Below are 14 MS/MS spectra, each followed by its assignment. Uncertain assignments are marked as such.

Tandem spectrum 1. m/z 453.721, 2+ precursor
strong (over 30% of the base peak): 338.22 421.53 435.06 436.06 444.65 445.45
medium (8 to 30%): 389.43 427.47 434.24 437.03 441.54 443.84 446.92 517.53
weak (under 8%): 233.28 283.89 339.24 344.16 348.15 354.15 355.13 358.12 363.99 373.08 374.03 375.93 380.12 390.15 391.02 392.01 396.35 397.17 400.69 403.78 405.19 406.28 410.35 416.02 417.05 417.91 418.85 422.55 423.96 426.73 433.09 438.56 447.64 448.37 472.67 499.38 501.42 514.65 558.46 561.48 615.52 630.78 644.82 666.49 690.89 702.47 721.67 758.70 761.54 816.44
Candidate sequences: no confident match

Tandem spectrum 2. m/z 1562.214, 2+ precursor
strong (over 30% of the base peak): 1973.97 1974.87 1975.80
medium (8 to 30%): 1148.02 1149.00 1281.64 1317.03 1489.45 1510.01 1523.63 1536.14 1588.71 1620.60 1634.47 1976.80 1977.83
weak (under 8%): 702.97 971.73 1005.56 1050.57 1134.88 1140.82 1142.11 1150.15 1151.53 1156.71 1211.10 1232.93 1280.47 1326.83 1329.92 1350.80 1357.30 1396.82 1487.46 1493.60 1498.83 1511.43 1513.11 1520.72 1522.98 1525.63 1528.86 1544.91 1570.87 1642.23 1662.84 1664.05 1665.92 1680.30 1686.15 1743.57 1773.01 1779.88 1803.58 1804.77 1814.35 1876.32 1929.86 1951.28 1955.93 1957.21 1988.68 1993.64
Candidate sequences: no reliable match

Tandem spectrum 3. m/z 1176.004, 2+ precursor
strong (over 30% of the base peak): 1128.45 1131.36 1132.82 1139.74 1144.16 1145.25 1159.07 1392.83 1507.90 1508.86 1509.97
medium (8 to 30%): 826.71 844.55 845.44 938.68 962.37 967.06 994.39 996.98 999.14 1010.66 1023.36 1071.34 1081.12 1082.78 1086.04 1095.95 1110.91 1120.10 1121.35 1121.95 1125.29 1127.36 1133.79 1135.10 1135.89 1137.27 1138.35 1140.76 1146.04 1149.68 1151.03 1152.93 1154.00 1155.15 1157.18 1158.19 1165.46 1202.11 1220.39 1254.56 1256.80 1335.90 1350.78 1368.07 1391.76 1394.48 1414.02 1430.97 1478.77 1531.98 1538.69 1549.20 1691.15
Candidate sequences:
- DGAWGEDIPDYNEQVEEGAEK, doubtful
Marked peaks: b8 at 844.55, y10 at 1132.82, y10 isotope at 1133.79, y13 at 1507.90

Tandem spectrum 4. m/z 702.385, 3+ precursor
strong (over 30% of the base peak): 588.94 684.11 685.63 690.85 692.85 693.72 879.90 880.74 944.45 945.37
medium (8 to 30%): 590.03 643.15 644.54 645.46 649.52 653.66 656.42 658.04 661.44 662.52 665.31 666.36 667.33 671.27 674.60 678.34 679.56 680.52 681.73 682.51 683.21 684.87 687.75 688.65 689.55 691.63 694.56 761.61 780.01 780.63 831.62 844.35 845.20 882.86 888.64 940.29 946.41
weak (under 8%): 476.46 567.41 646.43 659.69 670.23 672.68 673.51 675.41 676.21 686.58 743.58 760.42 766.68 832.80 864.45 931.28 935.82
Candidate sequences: no peptide assigned

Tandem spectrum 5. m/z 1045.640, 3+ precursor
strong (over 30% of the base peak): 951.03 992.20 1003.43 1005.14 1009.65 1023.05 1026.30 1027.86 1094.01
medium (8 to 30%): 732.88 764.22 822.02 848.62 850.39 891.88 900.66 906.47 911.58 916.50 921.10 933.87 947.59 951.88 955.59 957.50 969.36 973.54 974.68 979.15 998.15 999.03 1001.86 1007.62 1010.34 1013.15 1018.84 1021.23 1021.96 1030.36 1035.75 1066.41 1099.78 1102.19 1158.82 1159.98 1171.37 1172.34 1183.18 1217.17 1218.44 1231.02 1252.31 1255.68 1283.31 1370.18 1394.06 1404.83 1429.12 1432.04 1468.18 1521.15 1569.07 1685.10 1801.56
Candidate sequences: no confident match

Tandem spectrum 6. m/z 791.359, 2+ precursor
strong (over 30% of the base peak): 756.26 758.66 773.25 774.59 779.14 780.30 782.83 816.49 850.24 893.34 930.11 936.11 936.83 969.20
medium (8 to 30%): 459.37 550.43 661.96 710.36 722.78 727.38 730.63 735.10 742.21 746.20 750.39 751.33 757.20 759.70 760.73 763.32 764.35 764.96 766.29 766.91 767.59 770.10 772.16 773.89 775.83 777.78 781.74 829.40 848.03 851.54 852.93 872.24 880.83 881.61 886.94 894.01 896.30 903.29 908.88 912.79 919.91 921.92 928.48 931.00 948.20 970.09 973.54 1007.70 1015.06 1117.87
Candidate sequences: no confident match

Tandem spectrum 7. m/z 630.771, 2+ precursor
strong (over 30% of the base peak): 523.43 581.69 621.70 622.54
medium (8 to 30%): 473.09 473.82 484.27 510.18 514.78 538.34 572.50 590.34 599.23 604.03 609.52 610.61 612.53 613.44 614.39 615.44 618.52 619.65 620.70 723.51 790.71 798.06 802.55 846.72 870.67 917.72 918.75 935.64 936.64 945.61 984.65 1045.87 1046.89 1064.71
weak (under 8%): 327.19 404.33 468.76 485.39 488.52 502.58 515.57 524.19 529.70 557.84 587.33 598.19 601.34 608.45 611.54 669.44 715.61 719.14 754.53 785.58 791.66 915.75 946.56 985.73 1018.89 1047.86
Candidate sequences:
- M(+15.99)ENFSISM(+15.99)GGR, doubtful
Marked peaks: y5 at 523.43, b4 at 538.34, b5-NH3 at 608.45, y6-H2O at 618.52, precursor-H2O^2+ at 621.70, y7 at 723.51, y8 at 870.67, y9 at 984.65, y9 isotope at 985.73

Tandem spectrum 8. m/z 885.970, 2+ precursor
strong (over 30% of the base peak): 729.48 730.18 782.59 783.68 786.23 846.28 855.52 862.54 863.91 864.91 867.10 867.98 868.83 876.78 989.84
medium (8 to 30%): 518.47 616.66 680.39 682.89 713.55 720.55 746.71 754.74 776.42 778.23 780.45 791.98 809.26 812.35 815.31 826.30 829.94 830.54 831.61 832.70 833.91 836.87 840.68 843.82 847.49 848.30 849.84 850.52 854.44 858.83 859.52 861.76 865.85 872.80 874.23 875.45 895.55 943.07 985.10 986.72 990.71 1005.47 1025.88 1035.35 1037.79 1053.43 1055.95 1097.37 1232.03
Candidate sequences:
- EAIPEPPAAIPPTPENK, tentative
Marked peaks: y12^2+ at 616.66, y14^2+ at 729.48, y7 at 782.59, y7 isotope at 783.68, y15^2+ at 786.23, b9 at 876.78, y8 at 895.55, b10 at 989.84, b10 isotope at 990.71, y10 at 1037.79, y12 at 1232.03

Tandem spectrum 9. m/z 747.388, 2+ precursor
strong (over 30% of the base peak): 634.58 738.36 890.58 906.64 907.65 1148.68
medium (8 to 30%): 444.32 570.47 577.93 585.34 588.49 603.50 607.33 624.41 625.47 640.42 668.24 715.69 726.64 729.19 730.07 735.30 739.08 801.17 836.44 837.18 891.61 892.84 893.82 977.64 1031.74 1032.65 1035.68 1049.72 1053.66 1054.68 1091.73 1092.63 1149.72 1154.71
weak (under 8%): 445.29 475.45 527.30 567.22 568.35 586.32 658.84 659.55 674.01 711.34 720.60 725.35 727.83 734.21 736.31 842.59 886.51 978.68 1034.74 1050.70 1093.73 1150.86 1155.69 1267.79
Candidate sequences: unassigned

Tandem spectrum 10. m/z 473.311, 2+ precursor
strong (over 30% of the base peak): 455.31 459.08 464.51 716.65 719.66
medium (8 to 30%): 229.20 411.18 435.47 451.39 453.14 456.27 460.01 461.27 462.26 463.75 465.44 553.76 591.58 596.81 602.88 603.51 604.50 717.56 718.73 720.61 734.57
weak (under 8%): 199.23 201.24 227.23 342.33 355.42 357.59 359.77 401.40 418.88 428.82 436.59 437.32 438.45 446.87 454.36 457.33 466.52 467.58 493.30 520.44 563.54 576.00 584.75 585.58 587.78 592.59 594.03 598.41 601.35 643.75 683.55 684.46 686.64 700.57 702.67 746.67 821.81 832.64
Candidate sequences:
- LLQAFLLK, tentative
Marked peaks: a2 at 199.23, b2 at 227.23, precursor-H2O^2+ at 464.51, y4 at 520.44, y5 at 591.58, y5 isotope at 592.59, y6 at 719.66, y6 isotope at 720.61, y7 at 832.64

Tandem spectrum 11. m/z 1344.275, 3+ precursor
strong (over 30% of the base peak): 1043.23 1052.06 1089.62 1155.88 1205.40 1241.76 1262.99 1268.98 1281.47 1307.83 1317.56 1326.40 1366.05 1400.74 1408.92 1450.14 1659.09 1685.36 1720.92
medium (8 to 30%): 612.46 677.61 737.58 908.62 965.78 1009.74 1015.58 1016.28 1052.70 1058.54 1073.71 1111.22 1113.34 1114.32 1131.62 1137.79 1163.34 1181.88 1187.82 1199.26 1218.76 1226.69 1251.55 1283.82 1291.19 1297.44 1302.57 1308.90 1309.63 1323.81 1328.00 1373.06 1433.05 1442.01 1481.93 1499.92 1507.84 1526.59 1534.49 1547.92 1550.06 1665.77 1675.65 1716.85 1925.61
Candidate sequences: no reliable match

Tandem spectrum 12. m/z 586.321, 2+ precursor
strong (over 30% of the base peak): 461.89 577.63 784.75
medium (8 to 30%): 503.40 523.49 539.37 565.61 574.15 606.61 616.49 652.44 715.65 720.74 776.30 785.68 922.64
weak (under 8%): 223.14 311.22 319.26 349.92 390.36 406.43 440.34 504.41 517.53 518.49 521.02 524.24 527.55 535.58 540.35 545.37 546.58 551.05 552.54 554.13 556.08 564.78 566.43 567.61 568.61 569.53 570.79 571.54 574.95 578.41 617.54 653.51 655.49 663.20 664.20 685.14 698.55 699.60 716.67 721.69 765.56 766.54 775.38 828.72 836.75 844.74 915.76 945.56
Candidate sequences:
- QQAEVILADGK, leaning
Marked peaks: y3 at 319.26, y4 at 390.36, b4-NH3 at 440.34, y5 at 503.40, y5 isotope at 504.41, b5-NH3 at 539.37, b5-NH3 isotope at 540.35, precursor-H2O^2+ at 577.63, y6 at 616.49, y6 isotope at 617.54, b6-NH3 at 652.44, b6-NH3 isotope at 653.51, y7-NH3 at 698.55, y7-NH3 isotope at 699.60, y7 at 715.65, y7 isotope at 716.67, b7-NH3 at 765.56, b7-NH3 isotope at 766.54, y8 at 844.74, y9 at 915.76

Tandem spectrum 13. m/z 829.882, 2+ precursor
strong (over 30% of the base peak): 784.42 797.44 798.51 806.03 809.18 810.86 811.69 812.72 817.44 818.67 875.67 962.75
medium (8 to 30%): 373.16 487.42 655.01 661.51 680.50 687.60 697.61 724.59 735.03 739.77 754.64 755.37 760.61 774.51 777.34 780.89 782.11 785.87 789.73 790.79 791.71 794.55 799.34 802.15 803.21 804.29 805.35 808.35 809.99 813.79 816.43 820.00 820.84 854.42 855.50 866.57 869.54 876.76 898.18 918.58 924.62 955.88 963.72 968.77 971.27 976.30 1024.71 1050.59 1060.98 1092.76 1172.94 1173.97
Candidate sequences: no reliable match

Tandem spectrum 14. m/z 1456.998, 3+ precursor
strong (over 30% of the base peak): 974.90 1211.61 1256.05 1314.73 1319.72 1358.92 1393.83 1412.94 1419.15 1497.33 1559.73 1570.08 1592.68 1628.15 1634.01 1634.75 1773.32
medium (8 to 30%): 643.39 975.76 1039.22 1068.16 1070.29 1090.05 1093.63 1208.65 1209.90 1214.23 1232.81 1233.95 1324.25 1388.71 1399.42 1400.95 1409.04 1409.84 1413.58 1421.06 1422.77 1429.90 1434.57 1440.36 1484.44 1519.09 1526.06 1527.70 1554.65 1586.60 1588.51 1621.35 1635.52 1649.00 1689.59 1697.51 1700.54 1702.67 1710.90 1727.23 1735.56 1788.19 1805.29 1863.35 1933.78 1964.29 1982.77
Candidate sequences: no confident match

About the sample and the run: Sampled organism(s): Selaginella moellendorffii. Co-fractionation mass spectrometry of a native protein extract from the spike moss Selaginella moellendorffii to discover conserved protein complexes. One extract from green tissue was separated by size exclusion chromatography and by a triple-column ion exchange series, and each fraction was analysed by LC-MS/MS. The protease used was trypsin. Run on Orbitrap Fusion Lumos. Fragments were measured at unit resolution, so match them within 0.5 m/z.